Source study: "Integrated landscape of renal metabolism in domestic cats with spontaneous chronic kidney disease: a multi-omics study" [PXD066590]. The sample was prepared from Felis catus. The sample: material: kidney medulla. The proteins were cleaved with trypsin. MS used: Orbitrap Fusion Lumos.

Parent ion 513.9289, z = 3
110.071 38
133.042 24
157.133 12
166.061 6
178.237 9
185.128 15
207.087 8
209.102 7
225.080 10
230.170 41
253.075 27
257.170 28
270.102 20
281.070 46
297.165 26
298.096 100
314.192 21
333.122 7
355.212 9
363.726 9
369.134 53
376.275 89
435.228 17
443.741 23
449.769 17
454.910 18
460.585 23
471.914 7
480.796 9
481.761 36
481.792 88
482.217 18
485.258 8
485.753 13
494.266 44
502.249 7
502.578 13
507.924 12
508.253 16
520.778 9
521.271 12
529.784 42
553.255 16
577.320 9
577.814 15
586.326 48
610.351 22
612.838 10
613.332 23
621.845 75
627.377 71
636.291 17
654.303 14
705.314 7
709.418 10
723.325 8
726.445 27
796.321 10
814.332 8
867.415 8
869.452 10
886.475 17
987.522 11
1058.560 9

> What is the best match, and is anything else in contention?
C[+57.0215]HALATC[+57.0215]VNHK[+229.1629] (confident, 99%)

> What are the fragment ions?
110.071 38 Imm-H
133.042 24 a1
157.133 12 int AL-CO
166.061 6 n/a
178.237 9 n/a
185.128 15 int AL
207.087 8 n/a
209.102 7 int HA
225.080 10 n/a
230.170 41 tag ion
253.075 27 n/a
257.170 28 y2++
270.102 20 a2
281.070 46 n/a
297.165 26 n/a
298.096 100 b2
314.192 21 y3++
333.122 7 int ATC[+57.0215]
355.212 9 y4-NH3++
363.726 9 y4++
369.134 53 b3
376.275 89 y1
435.228 17 y5-NH3++
443.741 23 y5++
449.769 17 n/a
454.910 18 n/a
460.585 23 y10+++
471.914 7 n/a
480.796 9 n/a
481.761 36 n/a
481.792 88 n/a
482.217 18 b4
485.258 8 y6-H2O++
485.753 13 y6-NH3++
494.266 44 y6++
502.249 7 n/a
502.578 13 n/a
507.924 12 p-H2O+++
508.253 16 p-NH3+++
520.778 9 y7-H2O++
521.271 12 y7-NH3++
529.784 42 y7++
553.255 16 b5
577.320 9 y8-H2O++
577.814 15 y8-NH3++
586.326 48 y8++
610.351 22 y3-NH3
612.838 10 y9-H2O++
613.332 23 y9-NH3++
621.845 75 y9++
627.377 71 y3
636.291 17 b6-H2O
654.303 14 b6
705.314 7 n/a
709.418 10 y4-NH3
723.325 8 n/a
726.445 27 y4
796.321 10 b7-H2O
814.332 8 b7
867.415 8 n/a
869.452 10 y5-NH3
886.475 17 y5
987.522 11 y6
1058.560 9 y7